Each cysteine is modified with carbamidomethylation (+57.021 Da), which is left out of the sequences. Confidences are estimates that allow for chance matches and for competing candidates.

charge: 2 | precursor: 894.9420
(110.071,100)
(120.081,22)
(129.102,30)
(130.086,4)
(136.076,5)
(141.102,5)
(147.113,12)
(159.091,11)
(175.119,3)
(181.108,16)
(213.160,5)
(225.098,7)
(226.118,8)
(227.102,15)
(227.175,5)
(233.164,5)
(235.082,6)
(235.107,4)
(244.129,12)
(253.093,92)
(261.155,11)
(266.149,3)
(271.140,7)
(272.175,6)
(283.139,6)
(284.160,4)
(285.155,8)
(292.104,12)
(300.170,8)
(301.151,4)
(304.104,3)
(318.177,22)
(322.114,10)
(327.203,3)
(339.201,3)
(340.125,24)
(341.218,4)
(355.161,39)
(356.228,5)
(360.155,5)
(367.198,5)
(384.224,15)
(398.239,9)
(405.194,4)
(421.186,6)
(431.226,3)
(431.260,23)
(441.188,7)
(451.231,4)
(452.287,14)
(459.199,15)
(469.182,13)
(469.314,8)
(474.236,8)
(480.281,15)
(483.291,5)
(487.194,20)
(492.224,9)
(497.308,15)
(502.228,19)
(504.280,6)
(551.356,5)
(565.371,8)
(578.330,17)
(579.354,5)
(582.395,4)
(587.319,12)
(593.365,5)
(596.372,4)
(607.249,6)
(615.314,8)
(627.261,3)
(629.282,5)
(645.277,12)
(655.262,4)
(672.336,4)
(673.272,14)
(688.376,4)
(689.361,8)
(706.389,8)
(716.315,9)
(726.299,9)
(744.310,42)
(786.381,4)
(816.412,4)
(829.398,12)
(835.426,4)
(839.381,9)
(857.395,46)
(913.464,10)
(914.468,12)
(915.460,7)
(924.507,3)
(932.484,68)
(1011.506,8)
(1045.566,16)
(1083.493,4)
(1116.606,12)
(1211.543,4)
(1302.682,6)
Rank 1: HDSFWALPEQFLGNK - 99%
Mods: none
Molecular formula: C84H117N21O23
Calculated monoisotopic mass: 1787.8631 Da
Precursor mass error: +3.5 ppm
Matched intensity: 73%
Cleavages seen: 13 of 14
Protein: Basement membrane-specific heparan sulfate proteoglycan core protein (HSPG2, P98160)
Organism: Homo sapiens
Residues whose order the peaks leave open: H1-D2
Labelled peaks: 110.071 = immonium H, 253.093 = b2, 932.484 = y8, 857.395 = b7, 744.310 = b6, 355.161 = internal-PEQ, 129.102 = y1-H2O, 340.125 = b3, 431.260 = y4, 120.081 = immonium F, 318.177 = y3, 487.194 = b4, 502.228 = internal-PEQF, 578.330 = y5, 1045.566 = y9, 227.102 = internal-PE, 459.199 = a4, 673.272 = b5, 469.182 = b4-H2O, 914.468 = y8-H2O, 829.398 = a7, 147.113 = y1, 244.129 = y2-NH3, 1116.606 = y10, 645.277 = a5, 261.155 = y2, 159.091 = immonium W, 322.114 = b3-H2O, 492.224 = internal-SFWA, 716.315 = a6, 839.381 = b7-H2O, 726.299 = b6-H2O, 615.314 = internal-PEQFL, 285.155 = internal-LGN, 689.361 = y6-NH3, 706.389 = y6, 915.460 = y8-NH3, 225.098 = a2, 1302.682 = y11, 235.082 = b2-H2O, 421.186 = internal-SFW, 1211.543 = b10, 1083.493 = b9, 655.262 = b5-H2O, 130.086 = y1-NH3, 235.107 = internal-SF, 405.194 = internal-FWA, 672.336 = internal-PEQFLG, 835.426 = y7, 301.151 = y3-NH3

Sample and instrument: Biological source: Homo sapiens. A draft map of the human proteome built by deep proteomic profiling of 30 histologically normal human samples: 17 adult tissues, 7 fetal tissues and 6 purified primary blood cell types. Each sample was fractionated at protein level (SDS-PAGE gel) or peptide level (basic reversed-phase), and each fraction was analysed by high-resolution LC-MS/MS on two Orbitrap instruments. Experimental condition: clinical group: histologically normal; time: adult; material: lung; extract: basic reversed-phase peptide fractionation; method: basic reversed-phase fractionation, LTQ Orbitrap Velos; fraction: 01. Ion dissociation was performed by HCD.